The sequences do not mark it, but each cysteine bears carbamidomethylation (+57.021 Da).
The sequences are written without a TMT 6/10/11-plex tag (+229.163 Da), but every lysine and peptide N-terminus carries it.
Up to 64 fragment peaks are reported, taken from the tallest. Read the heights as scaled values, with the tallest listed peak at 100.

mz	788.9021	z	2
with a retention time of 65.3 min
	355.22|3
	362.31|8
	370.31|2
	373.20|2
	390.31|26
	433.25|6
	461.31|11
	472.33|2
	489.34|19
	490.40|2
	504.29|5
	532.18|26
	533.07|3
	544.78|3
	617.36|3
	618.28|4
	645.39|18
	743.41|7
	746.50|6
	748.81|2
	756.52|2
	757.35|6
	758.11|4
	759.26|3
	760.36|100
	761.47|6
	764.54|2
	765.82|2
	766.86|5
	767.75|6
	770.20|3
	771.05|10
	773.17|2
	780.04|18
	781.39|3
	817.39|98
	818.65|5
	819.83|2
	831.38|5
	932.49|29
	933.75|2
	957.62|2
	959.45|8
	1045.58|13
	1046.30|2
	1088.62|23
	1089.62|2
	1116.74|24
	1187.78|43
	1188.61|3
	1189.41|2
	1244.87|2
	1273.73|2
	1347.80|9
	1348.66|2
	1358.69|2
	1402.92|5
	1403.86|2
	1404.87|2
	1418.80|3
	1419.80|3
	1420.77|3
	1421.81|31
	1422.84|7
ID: CAAIDAQEVGGTR (confidence 99%)
Modifications: only the fixed ones; Formula: C61[13C]4H110N19[15N]O23S; Backbone bonds with an ion: 10 of 12; From protein: CCT-theta (PAPYR_2880, A0ABQ8UNA1); Location: 336-348; Taxon: Paratrimastix pyriformis; Precursor neutral mass: 1575.790 Da
Peak labels: 362.31: a(1), 373.20: y(4)-NH3, 390.31: y(4) or b(1), 433.25: a(2), 461.31: b(2), 489.34: y(5), 490.40: y(5) M+1, 504.29: a(3), 532.18: b(3), 533.07: b(3) M+1, 617.36: a(4), 618.28: y(6), 645.39: b(4), 746.50: y(7), 760.36: b(5), 761.47: b(5) M+1, 780.04: precursor-H2O++, 817.39: y(8), 831.38: b(6), 932.49: y(9), 959.45: b(7), 1045.58: y(10), 1088.62: b(8), 1089.62: b(8) M+1, 1116.74: y(11), 1187.78: y(12), 1188.61: y(12) M+1, 1244.87: b(10), 1273.73: a(11), 1402.92: b(12), 1403.86: b(12) M+1

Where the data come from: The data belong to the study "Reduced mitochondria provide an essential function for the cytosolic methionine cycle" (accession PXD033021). Sample species: Paratrimastix pyriformis. The sample: material: cells; tmt channels: differential centrifugation subcellular fractions (LOPIT). Digestion enzyme: trypsin. Precursors were fragmented using CID; instrument: Orbitrap Fusion. Expect fragment mass errors of up to 0.5 m/z.